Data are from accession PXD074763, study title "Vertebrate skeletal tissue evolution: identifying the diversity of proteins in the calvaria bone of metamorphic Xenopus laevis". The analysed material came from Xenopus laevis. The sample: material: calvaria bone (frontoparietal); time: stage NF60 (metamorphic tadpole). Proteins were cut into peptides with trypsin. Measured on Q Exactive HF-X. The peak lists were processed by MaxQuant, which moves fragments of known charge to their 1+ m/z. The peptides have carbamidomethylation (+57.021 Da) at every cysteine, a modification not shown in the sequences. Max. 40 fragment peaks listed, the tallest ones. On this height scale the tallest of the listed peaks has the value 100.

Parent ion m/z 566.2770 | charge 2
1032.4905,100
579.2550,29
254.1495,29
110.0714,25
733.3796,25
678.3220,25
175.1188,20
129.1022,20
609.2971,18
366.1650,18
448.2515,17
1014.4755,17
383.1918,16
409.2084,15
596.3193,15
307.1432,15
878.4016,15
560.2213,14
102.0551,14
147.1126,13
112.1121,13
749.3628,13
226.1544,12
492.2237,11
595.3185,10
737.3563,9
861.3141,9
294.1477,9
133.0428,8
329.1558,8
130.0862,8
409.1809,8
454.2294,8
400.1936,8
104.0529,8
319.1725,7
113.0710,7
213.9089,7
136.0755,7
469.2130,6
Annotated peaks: 147.1126 y1 +K, 307.1432 y2 +C, 492.2237 y4 +GQ, 579.2550 y5 +S, 678.3220 y6 +V, 749.3628 y7 +A, 878.4016 y8 +E, 254.1495 b2 +[Delta:H(2)C(2)]-LN, 383.1918 b3 +E, 454.2294 b4 +A, 129.1022 y1-H2O, 130.0862 y1-NH3, 366.1650 b3-NH3, 112.1121 a1, 226.1544 a2, 102.0551 immonium E, 133.0428 immonium C(cam)
What it could be:
1. [Delta:H(2)C(2)]-LNEAVSGQCK [0.85]
Modified residues: an acetaldehyde adduct on the N-terminus
Theoretical neutral mass: 1130.5390 Da
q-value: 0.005
Protein: Fetuin-B (fetub.L, A0A1L8GA27)
Residues whose order the peaks leave open: L1-N2, G7-Q8